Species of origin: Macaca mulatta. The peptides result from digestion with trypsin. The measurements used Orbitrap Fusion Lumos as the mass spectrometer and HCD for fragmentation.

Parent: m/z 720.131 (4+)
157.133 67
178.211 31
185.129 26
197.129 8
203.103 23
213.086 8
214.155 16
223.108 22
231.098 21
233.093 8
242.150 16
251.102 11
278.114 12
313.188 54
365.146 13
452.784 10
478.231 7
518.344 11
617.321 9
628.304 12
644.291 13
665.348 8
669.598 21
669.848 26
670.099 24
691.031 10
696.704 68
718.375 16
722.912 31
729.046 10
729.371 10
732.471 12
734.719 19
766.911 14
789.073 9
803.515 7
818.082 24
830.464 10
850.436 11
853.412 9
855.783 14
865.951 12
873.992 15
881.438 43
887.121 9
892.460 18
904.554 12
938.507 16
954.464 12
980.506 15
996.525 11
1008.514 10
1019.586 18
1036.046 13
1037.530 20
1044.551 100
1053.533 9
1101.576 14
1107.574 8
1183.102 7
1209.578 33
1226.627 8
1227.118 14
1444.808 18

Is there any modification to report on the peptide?
Negative.

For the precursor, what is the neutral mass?
Result 2876.495 Da; calc: (m/z − 1.00728) × 4.

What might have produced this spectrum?
AIQLSYNPDESSKPNTIDTATLKSRK (0.99)

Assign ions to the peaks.
518.344 -> y(4), 732.471 -> y(6), 803.515 -> y(7), 904.554 -> y(8), 452.784 -> y(8) 2+, 1019.586 -> y(9), 1444.808 -> y(13), 722.912 -> y(13) 2+, 830.464 -> y(15) 2+, 873.992 -> y(16) 2+, 938.507 -> y(17) 2+, 1044.551 -> y(19) 2+, 696.704 -> y(19) 3+, 1101.576 -> y(20) 2+, 734.719 -> y(20) 3+, 1183.102 -> y(21) 2+, 789.073 -> y(21) 3+, 1226.627 -> y(22) 2+, 818.082 -> y(22) 3+, 855.783 -> y(23) 3+, 185.129 -> b(2), 313.188 -> b(3), 1036.046 -> y(19)-NH3 2+, 157.133 -> a(2), 213.086 -> int. PD, 214.155 -> int. IQ-CO, 223.108 -> int. SY-CO, 233.093 -> int. SY-H2O, 242.150 -> int. IQ, 251.102 -> int. SY, 278.114 -> int. YN, 365.146 -> int. SYN, 478.231 -> int. LSYN, 644.291 -> int. PDESSK, 1227.118 -> y(22) 2+ M+1
Likely interfering peptide: TEGDGVYTLNNEK (2+, m/z 720.34): 231.098 -> b(2), 718.375 -> y(6), 881.438 -> y(7), 980.506 -> y(8), 1037.530 -> y(9), 1209.578 -> y(11)